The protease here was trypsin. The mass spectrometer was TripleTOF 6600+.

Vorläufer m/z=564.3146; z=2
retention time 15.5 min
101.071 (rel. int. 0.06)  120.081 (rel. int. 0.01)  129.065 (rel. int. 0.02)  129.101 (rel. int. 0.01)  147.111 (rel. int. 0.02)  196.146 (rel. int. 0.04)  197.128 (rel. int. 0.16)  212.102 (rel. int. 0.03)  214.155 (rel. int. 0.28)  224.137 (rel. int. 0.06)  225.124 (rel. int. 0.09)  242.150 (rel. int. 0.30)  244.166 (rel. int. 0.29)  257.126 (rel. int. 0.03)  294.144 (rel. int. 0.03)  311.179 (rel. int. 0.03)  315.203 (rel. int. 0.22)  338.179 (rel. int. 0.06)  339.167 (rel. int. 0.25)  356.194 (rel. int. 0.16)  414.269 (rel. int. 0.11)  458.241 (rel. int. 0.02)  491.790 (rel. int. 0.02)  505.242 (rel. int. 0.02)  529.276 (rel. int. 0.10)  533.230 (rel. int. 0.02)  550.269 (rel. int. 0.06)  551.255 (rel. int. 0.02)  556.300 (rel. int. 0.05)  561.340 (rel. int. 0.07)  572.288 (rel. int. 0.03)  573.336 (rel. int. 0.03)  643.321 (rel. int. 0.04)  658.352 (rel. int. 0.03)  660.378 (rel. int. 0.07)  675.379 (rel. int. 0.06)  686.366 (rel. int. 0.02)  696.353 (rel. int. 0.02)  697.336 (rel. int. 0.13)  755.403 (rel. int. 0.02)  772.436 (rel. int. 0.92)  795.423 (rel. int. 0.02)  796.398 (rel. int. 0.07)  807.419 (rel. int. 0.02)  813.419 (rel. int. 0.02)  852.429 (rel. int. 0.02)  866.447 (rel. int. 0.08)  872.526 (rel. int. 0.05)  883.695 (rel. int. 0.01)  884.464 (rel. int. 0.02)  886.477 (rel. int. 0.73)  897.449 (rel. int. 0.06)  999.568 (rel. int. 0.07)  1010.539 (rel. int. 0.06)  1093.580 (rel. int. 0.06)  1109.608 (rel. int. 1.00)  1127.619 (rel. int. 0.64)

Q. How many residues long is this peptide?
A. Peptide length = 10 residues.

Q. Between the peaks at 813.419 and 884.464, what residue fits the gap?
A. The spacing of 71.045 matches alanine (A), whose residue mass is 71.037.

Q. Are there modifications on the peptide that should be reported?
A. No modification to report.

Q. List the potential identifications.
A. QLNPNFVAPK (0.99)

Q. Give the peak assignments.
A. {"101.07": "a1", "120.08": "imm(F)", "129.10": "y1-H2O", "147.11": "y1", "212.10": "NP internal", "214.16": "a2", "224.14": "b2-H2O", "225.12": "b2-NH3", "242.15": "b2", "244.17": "y2", "315.20": "y3", "338.18": "b3-H2O", "339.17": "b3-NH3", "356.19": "b3", "414.27": "y4", "458.24": "PNFV internal", "529.28": "PNFVA internal", "550.27": "b5-NH3", "561.34": "y5", "658.35": "y6-NH3", "675.38": "y6", "696.35": "b6-H2O", "697.34": "b6-NH3", "755.40": "y7-NH3", "772.44": "y7", "795.42": "b7-H2O", "796.40": "b7-NH3", "813.42": "b7", "866.45": "b8-H2O", "884.46": "b8", "886.48": "y8", "999.57": "y9", "1127.62": "precursor"}

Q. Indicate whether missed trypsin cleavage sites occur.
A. None present.

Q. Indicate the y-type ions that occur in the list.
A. y1, y2, y3, y4, y5, y6, y7, y8 and y9.

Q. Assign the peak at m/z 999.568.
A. The annotation at m/z 999.568 is y9, which stands for the last 9 residues (LNPNFVAPK), charge 1+.